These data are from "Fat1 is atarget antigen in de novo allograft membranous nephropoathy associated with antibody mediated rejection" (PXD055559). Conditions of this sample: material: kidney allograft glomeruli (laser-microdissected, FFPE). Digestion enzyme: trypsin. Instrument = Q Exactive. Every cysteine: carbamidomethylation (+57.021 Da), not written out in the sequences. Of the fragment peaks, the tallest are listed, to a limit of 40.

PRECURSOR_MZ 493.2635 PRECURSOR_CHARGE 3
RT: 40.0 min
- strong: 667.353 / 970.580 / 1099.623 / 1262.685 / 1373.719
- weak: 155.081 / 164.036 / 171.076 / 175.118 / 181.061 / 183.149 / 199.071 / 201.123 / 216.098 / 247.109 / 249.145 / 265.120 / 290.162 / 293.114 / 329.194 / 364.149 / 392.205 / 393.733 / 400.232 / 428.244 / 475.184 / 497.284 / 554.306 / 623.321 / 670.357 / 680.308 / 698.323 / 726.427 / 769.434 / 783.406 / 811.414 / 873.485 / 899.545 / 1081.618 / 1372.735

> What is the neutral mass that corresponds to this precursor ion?
Multiplying (m/z − 1.00728) by 3 gives a neutral mass of 1476.769 Da.

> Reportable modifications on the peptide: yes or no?
None.

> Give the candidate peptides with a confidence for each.
SQYEALVEINRR
Certainty: 99%

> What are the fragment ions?
175.118 is y1 +R, 393.733 is y6 2+, 899.545 is y7 +L, 970.580 is y8 +A, 1099.623 is y9 +E, 1262.685 is y10 +Y, 216.098 is b2 +SQ, 670.357 is y5-NH3, 769.434 is y6-NH3, 1081.618 is y9-H2O, 1372.735 is y11-H2O, 1373.719 is y11-NH3, 199.071 is b2-NH3, 265.120 is internal-YE-CO, 293.114 is internal-YE, 364.149 is internal-YEA

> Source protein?
Keratin, type I cuticular Ha4 (KRT34, O76011), residues 230 to 241.

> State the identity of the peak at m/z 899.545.
It is y7 at m/z 899.545: the last 7 residues (LVEINRR), charge 1+.

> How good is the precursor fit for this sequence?
The expected m/z is 493.2634, making the error +0.1 ppm.